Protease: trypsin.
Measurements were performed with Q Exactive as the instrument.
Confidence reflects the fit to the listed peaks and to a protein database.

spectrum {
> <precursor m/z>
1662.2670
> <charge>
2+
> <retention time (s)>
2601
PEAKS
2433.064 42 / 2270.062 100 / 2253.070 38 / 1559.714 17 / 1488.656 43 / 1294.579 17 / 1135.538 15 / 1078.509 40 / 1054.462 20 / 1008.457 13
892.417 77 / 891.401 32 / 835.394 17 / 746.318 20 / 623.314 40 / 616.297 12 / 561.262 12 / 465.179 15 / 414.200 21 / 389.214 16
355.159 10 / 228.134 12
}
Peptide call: NLADFMAQYPATNVEVAGHTDSVGPDAYNQK (0.90)
Molecular formula: C144H215N39O50S; Theoretical neutral mass: 3322.5201 Da; Precursor error: -0.2 ppm; Matched intensity: 88%; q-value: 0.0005
Peak assignments: b2 (228.134) | y3 (389.214) | b4 (414.200) | int. ADFM (465.179) | b5 (561.262) | y5 (623.314) | b7-17 (746.318) | y7 (835.394) | b8 (891.401) | y8 (892.417) | b9 (1054.462) | y10 (1078.509) | y22(2+) (1135.538) | y12 (1294.579) | y14 (1488.656) | y15 (1559.714) | y22-17 (2253.070) | y22 (2270.062)